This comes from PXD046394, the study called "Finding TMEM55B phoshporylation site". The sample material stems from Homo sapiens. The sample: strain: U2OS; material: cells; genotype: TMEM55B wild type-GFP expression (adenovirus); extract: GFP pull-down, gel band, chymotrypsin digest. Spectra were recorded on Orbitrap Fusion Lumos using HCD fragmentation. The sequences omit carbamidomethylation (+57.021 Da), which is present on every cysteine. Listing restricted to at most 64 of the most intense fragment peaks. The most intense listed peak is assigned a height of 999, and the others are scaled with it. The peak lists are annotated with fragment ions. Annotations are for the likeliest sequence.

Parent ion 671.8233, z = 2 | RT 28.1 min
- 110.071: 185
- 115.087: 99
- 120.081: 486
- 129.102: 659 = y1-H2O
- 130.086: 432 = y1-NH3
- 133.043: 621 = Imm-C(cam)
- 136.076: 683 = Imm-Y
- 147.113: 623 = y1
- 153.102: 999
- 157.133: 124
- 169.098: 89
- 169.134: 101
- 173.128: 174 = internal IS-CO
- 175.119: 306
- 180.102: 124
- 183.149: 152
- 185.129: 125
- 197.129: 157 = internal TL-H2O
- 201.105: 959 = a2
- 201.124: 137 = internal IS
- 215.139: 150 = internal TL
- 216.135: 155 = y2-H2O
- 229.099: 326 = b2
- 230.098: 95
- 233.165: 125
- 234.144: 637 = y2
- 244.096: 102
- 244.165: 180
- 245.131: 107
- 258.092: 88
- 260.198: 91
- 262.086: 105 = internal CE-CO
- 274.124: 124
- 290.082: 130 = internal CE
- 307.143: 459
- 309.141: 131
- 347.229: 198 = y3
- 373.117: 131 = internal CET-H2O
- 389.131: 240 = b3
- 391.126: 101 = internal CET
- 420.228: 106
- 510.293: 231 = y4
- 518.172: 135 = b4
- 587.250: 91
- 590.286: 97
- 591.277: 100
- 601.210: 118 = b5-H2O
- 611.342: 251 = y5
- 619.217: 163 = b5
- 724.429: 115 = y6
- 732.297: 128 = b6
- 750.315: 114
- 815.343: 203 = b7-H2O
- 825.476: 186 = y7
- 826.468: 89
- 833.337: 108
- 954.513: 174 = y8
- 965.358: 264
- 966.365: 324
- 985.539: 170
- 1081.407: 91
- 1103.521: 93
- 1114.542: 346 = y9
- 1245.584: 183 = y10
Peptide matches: {"PMCETLTYISK": "near certain"}
Modifications: only the fixed ones | Chemical formula: C58H95N13O19S2 | Precursor mass error: +0.9 ppm | Intensity explained: 60% | Bond coverage: 10 of 10 | Organism: Homo sapiens